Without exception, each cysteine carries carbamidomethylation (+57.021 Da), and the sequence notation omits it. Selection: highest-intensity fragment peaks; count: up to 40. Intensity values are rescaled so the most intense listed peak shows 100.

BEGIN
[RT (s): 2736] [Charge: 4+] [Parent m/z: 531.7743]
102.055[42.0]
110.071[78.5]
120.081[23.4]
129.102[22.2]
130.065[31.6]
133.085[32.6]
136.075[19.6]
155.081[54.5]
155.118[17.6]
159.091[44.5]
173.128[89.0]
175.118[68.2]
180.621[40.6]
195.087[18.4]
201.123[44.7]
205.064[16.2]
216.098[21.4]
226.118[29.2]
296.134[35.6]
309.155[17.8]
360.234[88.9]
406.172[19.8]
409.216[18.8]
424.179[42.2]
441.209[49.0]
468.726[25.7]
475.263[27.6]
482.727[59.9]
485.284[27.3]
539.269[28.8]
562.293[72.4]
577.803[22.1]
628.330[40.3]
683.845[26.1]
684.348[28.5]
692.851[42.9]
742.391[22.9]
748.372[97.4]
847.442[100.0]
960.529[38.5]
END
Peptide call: LSPGATNVETGHIVWSDGKR [firm]
Calculated monoisotopic mass: 2123.0760 Da
Mass error: -3.7 ppm
Share of listed intensity explained: 76%
Bond coverage: 12 of 19
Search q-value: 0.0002
Measured neutral mass: 2123.068 Da
Residues the ladder does not order: L1-S2, P3-N7, G11-H12, G18-K19
Peak identities: 102.055: immonium E; 110.071: immonium H; 155.081: int. PG; 159.091: y4 3+; 173.128: a2; 175.118: y1; 180.621: y3 2+; 195.087: int. GH; 201.123: b2; 216.098: int. TN; 226.118: int. PGA; 296.134: int. TGH; 360.234: y3; 409.216: int. TGHI; 441.209: int. PGATN; 475.263: y4; 562.293: y5; 577.803: y10 2+; 628.330: y11 2+; 683.845: y12-H2O 2+; 684.348: y12-H2O 2+ 13C; 692.851: y12 2+; 742.391: y13 2+; 748.372: y6; 847.442: y7; 960.529: y8

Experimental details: organism=Arabidopsis thaliana. Digestion was done with trypsin. Run on Q Exactive HF-X, fragmented with HCD.